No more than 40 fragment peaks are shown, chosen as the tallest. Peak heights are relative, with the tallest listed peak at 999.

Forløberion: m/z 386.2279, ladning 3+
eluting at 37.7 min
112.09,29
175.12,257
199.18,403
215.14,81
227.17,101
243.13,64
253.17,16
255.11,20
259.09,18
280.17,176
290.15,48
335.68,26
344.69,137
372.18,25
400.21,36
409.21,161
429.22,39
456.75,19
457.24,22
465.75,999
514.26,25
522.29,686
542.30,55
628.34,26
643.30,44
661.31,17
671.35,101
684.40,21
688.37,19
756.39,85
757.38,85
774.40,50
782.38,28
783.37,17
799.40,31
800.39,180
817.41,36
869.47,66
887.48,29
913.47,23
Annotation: R-NH3 immonium = 112.09, y1 = 175.12, a2 = 199.18, int(IE-CO) = 215.14, b2 = 227.17, int(IE) = 243.13, int(EE) = 259.09, y4^2 = 280.17, y2 = 290.15, y5-H2O^2 = 335.68, y5^2 = 344.69, int(IEE) = 372.18, y6-H2O^2 = 400.21, y6^2 = 409.21, y3-NH3 = 429.22, y7-H2O^2 = 456.75, y7-NH3^2 = 457.24, y7^2 = 465.75, int(ELRD) = 514.26, y8^2 = 522.29, y4-NH3 = 542.30, y5-NH3 = 671.35, y5 = 688.37, y6-H2O = 799.40, y6-NH3 = 800.39, y6 = 817.41, y7-NH3 = 913.47
Possible identities:
  ILIEELRDR	confident, 99%
Modified residues: none | Molecular formula: C50H89N15O16 | Calculated mass: 1155.6612 Da | Mass error: +0.6 ppm | Explained intensity: 88% | Bond coverage: 7 of 8 | Species: Homo sapiens | Residues the ladder does not order: L6-R7

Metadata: The sample was sourced from Homo sapiens. Digestion: trypsin. The technique used to fragment the peptides was HCD.